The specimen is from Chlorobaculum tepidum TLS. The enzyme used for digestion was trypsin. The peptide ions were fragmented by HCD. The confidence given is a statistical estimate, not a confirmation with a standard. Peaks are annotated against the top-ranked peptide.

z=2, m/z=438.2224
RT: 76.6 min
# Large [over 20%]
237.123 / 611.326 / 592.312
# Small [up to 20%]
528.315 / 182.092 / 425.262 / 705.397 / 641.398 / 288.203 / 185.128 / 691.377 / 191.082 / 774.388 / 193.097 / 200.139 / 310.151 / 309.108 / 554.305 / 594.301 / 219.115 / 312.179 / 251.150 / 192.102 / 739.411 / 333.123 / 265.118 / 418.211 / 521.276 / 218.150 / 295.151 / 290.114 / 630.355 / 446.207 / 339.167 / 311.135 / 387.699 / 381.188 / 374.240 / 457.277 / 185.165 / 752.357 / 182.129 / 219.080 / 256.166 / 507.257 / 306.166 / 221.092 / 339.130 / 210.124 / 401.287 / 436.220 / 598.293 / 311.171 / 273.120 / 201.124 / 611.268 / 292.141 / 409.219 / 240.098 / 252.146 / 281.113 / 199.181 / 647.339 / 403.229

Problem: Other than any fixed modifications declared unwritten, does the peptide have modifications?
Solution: Nope.

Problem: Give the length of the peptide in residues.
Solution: 7 residues.

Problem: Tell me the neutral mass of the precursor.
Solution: 874.430 Da, i.e. (m/z − 1.00728) × 2.

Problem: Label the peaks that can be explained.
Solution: 312.18 = y2 | 425.26 = y3 | 554.31 = y4 | 611.33 = y5 | 306.17 = y5(2+) | 774.39 = y6 | 387.70 = y6(2+) | 265.12 = b2 | 295.15 = y2-NH3 | 594.30 = y5-NH3 | 237.12 = a2 | 193.10 = internal YG-CO | 221.09 = internal YG | 251.15 = internal LH

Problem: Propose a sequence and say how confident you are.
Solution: TYGELHR (prob. 98%)

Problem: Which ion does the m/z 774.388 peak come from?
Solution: m/z 774.388 is due to y6, that is, the last 6 residues (YGELHR), charge 1+.